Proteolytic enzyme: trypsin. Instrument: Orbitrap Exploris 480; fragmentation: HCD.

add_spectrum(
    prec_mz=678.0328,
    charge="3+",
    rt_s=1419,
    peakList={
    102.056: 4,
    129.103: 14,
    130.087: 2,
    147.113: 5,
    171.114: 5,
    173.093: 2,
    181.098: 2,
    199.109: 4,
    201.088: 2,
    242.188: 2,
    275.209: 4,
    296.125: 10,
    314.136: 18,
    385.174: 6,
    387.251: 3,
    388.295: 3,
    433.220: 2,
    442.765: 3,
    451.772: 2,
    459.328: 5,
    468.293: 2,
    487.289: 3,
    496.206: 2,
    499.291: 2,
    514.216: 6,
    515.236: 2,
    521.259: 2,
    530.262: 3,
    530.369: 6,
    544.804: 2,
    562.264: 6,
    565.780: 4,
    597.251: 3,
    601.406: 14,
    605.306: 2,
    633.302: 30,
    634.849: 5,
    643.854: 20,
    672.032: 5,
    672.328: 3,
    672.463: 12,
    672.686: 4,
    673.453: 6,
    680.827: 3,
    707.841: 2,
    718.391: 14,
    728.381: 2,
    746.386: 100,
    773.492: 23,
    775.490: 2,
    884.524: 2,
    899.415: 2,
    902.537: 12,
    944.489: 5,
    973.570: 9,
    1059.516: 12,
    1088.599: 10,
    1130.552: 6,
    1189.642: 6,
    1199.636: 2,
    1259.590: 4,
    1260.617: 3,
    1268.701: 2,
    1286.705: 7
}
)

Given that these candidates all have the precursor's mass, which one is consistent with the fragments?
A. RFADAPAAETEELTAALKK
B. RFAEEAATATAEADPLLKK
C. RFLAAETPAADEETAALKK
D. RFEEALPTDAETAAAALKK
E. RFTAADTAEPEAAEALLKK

Option D: RFEEALPTDAETAAAALKK. Matched b and y ions per candidate: 5 for A, 4 for B, 5 for C, 28 for D and 3 for E.

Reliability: confident, 99%
Annotated peaks:
102.056 immonium E
129.103 y1-H2O
130.087 y1-NH3
147.113 y1
171.114 internal PT-CO
173.093 internal TA
181.098 internal PT-H2O
199.109 internal PT
201.088 internal EA
242.188 internal LK
275.209 y2
296.125 internal PTD-H2O
314.136 internal PTD
385.174 internal PTDA
387.251 y8²⁺
388.295 y3
433.220 b3
442.765 y9-H2O²⁺
451.772 y9²⁺
459.328 y4
487.289 y10²⁺
514.216 internal PTDAE
521.259 b9-H2O²⁺
530.262 b9²⁺
530.369 y5
544.804 y11²⁺
562.264 b4
565.780 b10²⁺
601.406 y6
605.306 a5
633.302 b5
634.849 y13-H2O²⁺
643.854 y13²⁺
672.032 prec-H2O³⁺
680.827 b12²⁺
718.391 a6
728.381 b6-H2O
746.386 b6
773.492 y8
884.524 y9-H2O
902.537 y9
944.489 b8
973.570 y10
1059.516 b9
1088.599 y11
1130.552 b10
1189.642 y12
1259.590 b11
1268.701 y13-H2O
1286.705 y13